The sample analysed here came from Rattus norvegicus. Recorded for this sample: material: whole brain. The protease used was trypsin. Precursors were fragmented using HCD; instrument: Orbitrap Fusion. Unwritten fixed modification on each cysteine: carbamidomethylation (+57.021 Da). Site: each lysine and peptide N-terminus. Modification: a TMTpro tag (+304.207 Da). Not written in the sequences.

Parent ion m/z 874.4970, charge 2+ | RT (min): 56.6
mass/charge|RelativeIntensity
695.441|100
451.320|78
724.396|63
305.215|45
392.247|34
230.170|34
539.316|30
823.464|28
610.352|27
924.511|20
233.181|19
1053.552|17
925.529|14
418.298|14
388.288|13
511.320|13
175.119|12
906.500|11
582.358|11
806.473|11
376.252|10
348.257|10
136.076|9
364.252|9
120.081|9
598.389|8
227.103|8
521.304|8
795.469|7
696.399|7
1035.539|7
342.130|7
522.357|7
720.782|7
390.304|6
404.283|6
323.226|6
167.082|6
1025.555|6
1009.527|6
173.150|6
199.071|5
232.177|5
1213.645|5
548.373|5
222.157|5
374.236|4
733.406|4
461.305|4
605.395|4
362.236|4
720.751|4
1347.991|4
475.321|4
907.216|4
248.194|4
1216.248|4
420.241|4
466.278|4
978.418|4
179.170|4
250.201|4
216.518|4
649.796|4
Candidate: SFANVTEPFK (0.99)
PTMs: only the fixed ones; Formula: C69[13C]14H128N14[15N]4O22; Monoisotopic mass: 1746.9802 Da; Precursor error: -0.4 ppm; Intensity explained: 68%; Cleavages seen: 9 of 9; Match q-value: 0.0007; Protein: Protein-glucosylgalactosylhydroxylysine glucosidase (Pgghg, A6HXL9); Taxon: Rattus norvegicus; Stretches of unproven order: none
Ion assignments: Imm-F = 120.081, int EP = 227.103, tag ion = 305.215, a1 = 364.252, b1 = 392.247, y1 = 451.320, a2 = 511.320, b2-18 = 521.304, b2 = 539.316, a3 = 582.358, y2 = 598.389, b3 = 610.352, y3 = 695.441, a4 = 696.399, b4 = 724.396, a5 = 795.469, y4-18 = 806.473, b5 = 823.464, b6-18 = 906.500, b6 = 924.511, y5 = 925.529, a7 = 1025.555, b7-18 = 1035.539, b7 = 1053.552